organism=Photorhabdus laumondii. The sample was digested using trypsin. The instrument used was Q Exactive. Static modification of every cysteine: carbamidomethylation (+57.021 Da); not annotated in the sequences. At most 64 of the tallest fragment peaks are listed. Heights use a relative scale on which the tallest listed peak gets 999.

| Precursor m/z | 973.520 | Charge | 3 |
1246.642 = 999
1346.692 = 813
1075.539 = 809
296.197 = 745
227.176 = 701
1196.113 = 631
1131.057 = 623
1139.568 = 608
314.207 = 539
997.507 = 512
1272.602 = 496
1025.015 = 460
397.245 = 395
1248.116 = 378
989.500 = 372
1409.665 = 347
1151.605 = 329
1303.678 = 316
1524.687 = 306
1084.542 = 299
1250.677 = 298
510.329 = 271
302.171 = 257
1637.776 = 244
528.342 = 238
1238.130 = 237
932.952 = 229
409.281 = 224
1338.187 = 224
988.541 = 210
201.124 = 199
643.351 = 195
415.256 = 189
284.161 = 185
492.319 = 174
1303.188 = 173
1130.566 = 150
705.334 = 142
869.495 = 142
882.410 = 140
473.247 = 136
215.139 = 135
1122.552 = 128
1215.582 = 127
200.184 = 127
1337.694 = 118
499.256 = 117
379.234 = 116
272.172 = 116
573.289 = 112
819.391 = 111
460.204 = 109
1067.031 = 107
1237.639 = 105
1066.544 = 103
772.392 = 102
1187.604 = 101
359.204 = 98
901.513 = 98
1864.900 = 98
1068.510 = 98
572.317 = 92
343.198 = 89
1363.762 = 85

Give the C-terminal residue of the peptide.
Arginine, written R.

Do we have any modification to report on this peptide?
No, nothing to report.

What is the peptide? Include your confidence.
IISITLQTALNIIDHGMSPQEAVNSPR (confident, 99%)

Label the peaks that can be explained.
- 201.12: internal IS
- 215.14: internal IT
- 227.18: b2
- 272.17: y2
- 284.16: internal SIT-18
- 296.20: b3-18
- 302.17: internal SIT
- 314.21: b3
- 343.20: internal TLQ
- 359.20: y3
- 409.28: b4-18
- 415.26: internal ISIT
- 473.25: y4
- 499.26: y9^2
- 510.33: b5-18
- 528.34: b5
- 572.32: y5
- 643.35: y6
- 705.33: y13^2
- 772.39: y7
- 819.39: y15^2
- 932.95: y17^2
- 989.50: y18^2
- 997.51: y9
- 1025.02: y19^2
- 1067.03: y20-17^2
- 1075.54: y20^2
- 1084.54: y10
- 1130.57: y21-18^2
- 1131.06: y21-17^2
- 1139.57: y21^2
- 1187.60: y22-17^2
- 1196.11: y22^2
- 1215.58: y11
- 1237.64: y23-18^2
- 1238.13: y23-17^2
- 1246.64: y23^2
- 1272.60: y12
- 1303.19: y24^2
- 1303.68: y24^2 13C
- 1337.69: y25-18^2
- 1338.19: y25-17^2
- 1346.69: y25^2
- 1409.67: y13
- 1524.69: y14
- 1637.78: y15
- 1864.90: y17

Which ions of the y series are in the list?
y2, y3, y4, y5, y6, y7, y9, y10, y11, y12, y13, y14, y15, y17, y18, y19, y20, y21, y22, y23, y24 and y25.

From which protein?
Glutathione hydrolase proenzyme (ggt, A0A6L9JMZ4), residues 470 to 496.

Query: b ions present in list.
b2, b3 and b5.